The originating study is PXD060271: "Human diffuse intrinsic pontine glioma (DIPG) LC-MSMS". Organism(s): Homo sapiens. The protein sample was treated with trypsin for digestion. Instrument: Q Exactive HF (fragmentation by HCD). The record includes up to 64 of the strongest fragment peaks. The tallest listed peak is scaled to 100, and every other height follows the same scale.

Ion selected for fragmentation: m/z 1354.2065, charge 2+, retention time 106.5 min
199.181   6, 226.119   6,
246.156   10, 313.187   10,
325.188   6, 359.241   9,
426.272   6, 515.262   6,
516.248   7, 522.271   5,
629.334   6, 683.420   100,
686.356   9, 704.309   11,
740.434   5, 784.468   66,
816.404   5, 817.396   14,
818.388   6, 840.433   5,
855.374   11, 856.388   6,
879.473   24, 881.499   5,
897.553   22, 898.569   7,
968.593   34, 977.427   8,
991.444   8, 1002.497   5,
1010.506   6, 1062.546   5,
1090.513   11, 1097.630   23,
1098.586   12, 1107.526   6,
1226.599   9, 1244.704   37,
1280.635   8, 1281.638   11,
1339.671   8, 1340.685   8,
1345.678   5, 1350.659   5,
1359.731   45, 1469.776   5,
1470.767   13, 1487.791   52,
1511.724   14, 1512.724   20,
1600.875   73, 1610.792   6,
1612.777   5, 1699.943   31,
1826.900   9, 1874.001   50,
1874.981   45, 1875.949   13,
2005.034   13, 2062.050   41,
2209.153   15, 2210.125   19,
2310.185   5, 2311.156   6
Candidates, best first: {"ILGNTFGMC(pam)VLQDFEALTPNLLAR": "99%"}
Modified residues: propionamide on C9
Calculated monoisotopic mass: 2706.3873 Da
Share of listed intensity explained: 67%
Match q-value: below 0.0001
Source protein: RNA cytidine acetyltransferase (NAT10, Q9H0A0)
Assigned peaks: a2 at 199.181; y2 at 246.156; int. PNL at 325.188; y3 at 359.241; int. C(pam)VLQ at 515.262; b6-NH3 at 629.334; y6 at 683.420; b7-NH3 at 686.356; y7 at 784.468; b8-H2O at 816.404; b8-NH3 at 817.396; y8 at 897.553; y9 at 968.593; b9-NH3 at 991.444; b10-NH3 at 1090.513; y10 at 1097.630; b10 at 1107.526; y11 at 1244.704; p-NH3^2+ at 1345.678; y12 at 1359.731; y13-H2O at 1469.776; y13-NH3 at 1470.767; y13 at 1487.791; y14 at 1600.875; b14 at 1610.792; y15 at 1699.943; y16 at 1874.001; y17 at 2005.034; y18 at 2062.050; y20 at 2310.185